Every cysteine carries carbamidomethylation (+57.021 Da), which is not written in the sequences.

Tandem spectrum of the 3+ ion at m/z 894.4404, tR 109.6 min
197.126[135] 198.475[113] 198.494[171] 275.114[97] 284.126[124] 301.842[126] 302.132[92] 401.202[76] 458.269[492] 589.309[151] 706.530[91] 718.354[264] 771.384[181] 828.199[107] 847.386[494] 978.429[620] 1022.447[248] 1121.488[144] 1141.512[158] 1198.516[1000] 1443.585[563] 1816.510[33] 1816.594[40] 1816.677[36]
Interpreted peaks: 1198.52 [y_10]; 978.43 [y_8]; 1443.59 [y_13]; 847.39 [y_7]; 458.27 [y_4]; 718.35 [y_6]; 771.38 [b_8]; 1141.51 [y_9]; 589.31 [y_5]; 197.13 [int PV]; 284.13 [b_3-H2O]; 302.13 [b_3]; 401.20 [b_4]
Putative peptide: ATEVALDAIQILGGMGYMEEMPVSR
Estimated probability: 0.90
Other possibilities: -
Calculated mass: 2680.2910 Da | Backbone bonds with an ion: 11 of 24 | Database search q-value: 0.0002 | From protein: Isovaleryl-CoA dehydrogenase (SMACR_05027, A0A8S9A244) | Position in protein: 413-437 | Observed mass: 2680.299 Da

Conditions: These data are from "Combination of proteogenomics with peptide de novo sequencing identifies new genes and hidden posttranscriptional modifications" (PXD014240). Source species: Sordaria macrospora. Recorded for this sample: strain: R19027 (wild type); genotype: wild type; genome: PRJNA391581; material: mycelium; time: 7 days; medium: BMM liquid medium; method: trypsin digestion, pH 8. The enzyme used for digestion was trypsin.